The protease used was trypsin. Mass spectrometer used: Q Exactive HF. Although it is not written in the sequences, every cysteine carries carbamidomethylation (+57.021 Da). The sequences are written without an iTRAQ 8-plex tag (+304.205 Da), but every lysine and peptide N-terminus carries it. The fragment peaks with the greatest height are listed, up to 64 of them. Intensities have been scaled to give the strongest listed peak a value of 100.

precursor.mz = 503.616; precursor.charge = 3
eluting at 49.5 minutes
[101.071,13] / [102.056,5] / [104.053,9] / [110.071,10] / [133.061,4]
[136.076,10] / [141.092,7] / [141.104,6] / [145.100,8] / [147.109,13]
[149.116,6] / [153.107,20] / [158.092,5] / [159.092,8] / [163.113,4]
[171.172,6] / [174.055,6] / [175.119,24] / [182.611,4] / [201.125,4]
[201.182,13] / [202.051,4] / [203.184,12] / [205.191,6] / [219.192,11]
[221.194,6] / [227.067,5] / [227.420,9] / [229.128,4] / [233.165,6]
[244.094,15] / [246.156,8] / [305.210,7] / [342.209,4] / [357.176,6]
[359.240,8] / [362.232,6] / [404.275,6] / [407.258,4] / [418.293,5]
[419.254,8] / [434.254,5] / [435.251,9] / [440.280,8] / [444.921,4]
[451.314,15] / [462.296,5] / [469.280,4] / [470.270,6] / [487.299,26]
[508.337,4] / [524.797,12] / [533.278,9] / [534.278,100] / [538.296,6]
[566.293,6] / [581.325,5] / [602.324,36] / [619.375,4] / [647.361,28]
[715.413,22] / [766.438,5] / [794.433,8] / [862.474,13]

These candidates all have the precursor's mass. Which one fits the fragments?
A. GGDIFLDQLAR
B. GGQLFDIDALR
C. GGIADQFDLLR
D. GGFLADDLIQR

Answer: A
Counting the matched b and y ions gives 12 for A, 4 for B, 3 for C and 3 for D.

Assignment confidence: almost certain, 99%
Peak identities: 101.071 immonium Q, 158.092 y1-NH3, 175.119 y1, 229.128 y2-NH3, 244.094 internal DQ, 246.156 y2, 305.210 cleaved tag, 342.209 y3-NH3, 357.176 internal LDQ, 359.240 y3, 362.232 b1, 419.254 b2, 470.270 y4-NH3, 487.299 y4, 534.278 b3, 602.324 y5, 647.361 b4, 715.413 y6, 766.438 a5, 794.433 b5, 862.474 y7